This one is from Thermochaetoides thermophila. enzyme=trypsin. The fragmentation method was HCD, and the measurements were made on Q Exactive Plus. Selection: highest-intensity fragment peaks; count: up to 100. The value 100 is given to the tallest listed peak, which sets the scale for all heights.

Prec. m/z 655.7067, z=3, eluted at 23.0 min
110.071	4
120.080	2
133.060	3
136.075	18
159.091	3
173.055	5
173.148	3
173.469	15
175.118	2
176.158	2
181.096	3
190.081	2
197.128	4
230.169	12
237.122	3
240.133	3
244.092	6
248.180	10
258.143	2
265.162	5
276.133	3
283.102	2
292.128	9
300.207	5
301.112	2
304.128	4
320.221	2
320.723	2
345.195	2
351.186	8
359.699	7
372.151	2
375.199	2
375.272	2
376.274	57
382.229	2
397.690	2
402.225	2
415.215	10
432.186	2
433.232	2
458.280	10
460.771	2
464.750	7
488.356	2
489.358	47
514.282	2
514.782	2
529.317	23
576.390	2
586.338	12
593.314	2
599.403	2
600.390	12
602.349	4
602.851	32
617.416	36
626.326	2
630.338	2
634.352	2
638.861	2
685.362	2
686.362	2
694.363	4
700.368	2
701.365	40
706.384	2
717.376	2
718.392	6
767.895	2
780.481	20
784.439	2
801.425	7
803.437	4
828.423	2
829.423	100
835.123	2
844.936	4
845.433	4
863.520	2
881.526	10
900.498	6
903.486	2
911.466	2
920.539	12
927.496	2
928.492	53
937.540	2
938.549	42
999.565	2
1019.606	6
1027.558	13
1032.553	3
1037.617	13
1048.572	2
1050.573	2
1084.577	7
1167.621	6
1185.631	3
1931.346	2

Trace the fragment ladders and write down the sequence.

The precursor ion at m/z 655.7067 carries charge 3+, so its neutral mass is 1964.098 Da.

y series, reading in from the C-terminus, initial value water plus a proton (19.018):
y1 376.274: +357.256 = K(+229.16)
y2 489.358: +113.084 = L/I
y3 617.416: +128.058 = Q
y4 780.481: +163.065 = Y
y5 881.526: +101.045 = T
y6 938.549: +57.023 = G
y7 1037.617: +99.068 = V
MH+ exceeds the last y ion by 927.49, corresponding to a stretch that the mass alone does not identify

From a start of one proton (1.007), the b ions read from the N-terminal end:
b1 345.195: +344.188 = D with the terminal +229.16
b2 458.280: +113.085 = L/I
b3 529.317: +71.037 = A
b4 586.338: +57.021 = G
b5 701.365: +115.027 = D
b6 829.423: +128.058 = Q
b7 928.492: +99.069 = V
b8 1027.558: +99.066 = V
b9 1084.577: +57.019 = G
b10 1185.631: +101.054 = T

We match the spectrum to [TMT6plex]-DIAGDQVVGTYQIK[TMT6plex], calculated mass 1964.098 Da. The steps do not tell L from I, so the letters chosen there are not shown by the ladders.

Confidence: almost certain, 99%
Ion assignments:
| m/z | ion |
|---|---|
| 136.075 | immonium Y |
| 173.055 | int GD |
| 230.169 | tag ion |
| 240.133 | int VGT-H2O |
| 244.092 | int DQ |
| 258.143 | int VGT |
| 292.128 | int YQ |
| 301.112 | int GDQ |
| 345.195 | b1 |
| 372.151 | int AGDQ |
| 376.274 | y1 |
| 382.229 | y4-NH3²⁺ |
| 458.280 | b2 |
| 460.771 | y6-H2O²⁺ |
| 489.358 | y2 |
| 529.317 | b3 |
| 586.338 | b4 |
| 599.403 | y3-H2O |
| 600.390 | y3-NH3 |
| 617.416 | y3 |
| 701.365 | b5 |
| 780.481 | y4 |
| 801.425 | a6 |
| 829.423 | b6 |
| 863.520 | y5-H2O |
| 881.526 | y5 |
| 900.498 | a7 |
| 911.466 | b7-NH3 |
| 920.539 | y6-H2O |
| 928.492 | b7 |
| 938.549 | y6 |
| 999.565 | a8 |
| 1019.606 | y7-H2O |
| 1027.558 | b8 |
| 1037.617 | y7 |
| 1084.577 | b9 |
| 1167.621 | b10-H2O |
| 1185.631 | b10 |